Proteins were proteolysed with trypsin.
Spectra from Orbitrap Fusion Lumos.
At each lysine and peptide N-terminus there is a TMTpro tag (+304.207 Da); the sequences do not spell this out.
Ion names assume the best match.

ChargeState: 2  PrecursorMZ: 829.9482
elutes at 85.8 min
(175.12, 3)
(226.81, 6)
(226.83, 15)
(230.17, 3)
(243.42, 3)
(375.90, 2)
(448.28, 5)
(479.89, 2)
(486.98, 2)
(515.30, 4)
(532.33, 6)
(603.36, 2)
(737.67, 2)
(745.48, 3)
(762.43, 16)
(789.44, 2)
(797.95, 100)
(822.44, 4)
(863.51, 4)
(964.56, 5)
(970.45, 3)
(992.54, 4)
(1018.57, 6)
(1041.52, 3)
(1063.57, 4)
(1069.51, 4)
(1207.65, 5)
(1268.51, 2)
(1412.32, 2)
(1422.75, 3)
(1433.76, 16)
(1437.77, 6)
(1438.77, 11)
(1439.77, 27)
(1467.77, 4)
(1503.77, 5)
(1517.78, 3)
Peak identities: {"y1": 175.12, "y4-NH3": 515.30, "y4": 532.33, "y5": 603.36, "precursor-CH4SO^2": 797.95, "y7": 863.51, "y8": 964.56, "b6-CH4SO": 992.54, "b7-CH4SO": 1063.57, "y10": 1207.65, "b10-NH3": 1467.77}
Proposed peptides:
1. M(ox)NETLFAPLFR, probable
Chemical formula: C70[13C]7H120N16[15N]2O20S; Calculated monoisotopic mass: 1657.8823 Da; Explained intensity: 48%; Order not shown by the fragments: N2-E3, L5-F6, P8-F10